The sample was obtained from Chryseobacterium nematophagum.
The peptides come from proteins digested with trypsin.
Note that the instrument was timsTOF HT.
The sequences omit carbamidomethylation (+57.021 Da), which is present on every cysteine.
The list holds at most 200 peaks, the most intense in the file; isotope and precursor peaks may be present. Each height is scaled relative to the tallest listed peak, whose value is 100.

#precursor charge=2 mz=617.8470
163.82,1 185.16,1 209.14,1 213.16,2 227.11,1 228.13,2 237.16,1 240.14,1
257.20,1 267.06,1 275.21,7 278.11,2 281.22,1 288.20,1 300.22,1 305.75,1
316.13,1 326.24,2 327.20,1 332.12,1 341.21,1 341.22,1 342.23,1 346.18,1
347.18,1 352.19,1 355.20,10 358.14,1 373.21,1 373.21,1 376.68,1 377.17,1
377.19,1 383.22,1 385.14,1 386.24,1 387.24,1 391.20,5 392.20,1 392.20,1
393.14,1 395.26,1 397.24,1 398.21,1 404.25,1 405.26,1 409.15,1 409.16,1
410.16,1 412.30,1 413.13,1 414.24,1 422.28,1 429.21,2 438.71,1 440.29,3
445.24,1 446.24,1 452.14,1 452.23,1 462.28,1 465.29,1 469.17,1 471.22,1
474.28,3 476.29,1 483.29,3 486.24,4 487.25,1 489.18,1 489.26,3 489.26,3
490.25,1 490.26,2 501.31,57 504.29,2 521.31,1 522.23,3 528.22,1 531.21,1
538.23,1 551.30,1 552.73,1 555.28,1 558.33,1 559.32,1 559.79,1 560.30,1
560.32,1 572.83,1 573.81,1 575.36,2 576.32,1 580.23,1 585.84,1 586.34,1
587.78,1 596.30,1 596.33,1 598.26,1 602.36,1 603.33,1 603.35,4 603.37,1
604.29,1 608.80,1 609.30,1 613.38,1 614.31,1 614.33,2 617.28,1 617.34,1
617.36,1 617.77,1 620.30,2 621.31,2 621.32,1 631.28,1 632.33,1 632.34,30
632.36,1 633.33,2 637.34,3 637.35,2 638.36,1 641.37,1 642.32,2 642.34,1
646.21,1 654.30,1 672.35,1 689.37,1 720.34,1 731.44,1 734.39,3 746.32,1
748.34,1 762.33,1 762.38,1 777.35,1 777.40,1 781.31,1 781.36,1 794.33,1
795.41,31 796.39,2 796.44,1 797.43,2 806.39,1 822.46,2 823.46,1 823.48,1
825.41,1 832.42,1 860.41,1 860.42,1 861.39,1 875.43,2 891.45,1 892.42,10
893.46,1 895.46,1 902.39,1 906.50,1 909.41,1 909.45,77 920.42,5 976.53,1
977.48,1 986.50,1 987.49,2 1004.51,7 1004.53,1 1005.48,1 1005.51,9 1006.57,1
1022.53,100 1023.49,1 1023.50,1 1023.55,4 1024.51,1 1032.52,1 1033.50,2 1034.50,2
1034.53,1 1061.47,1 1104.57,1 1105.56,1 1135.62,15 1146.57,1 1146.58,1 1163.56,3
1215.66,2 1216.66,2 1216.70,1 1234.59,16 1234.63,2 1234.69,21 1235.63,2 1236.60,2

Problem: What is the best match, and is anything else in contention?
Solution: VIINYMPEKK, probability 99%

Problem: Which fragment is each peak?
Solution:
275.21 → y2
404.25 → y3
501.31 → y4
632.34 → y5
795.41 → y6
398.21 → y6^2
909.45 → y7
1022.53 → y8
1135.62 → y9
213.16 → b2
326.24 → b3
440.29 → b4
603.35 → b5
734.39 → b6
257.20 → y2-H2O
386.24 → y3-H2O
483.29 → y4-H2O
614.33 → y5-H2O
777.40 → y6-H2O
891.45 → y7-H2O
892.42 → y7-NH3
1004.53 → y8-H2O
1005.51 → y8-NH3
422.28 → b4-H2O
575.36 → a5
1234.69 → precursor
228.13 → internal IN
278.11 → internal NY
341.22 → internal IIN
355.20 → internal PEK
358.14 → internal MPE
391.20 → internal INY
486.24 → internal MPEK
392.20 → internal INY+i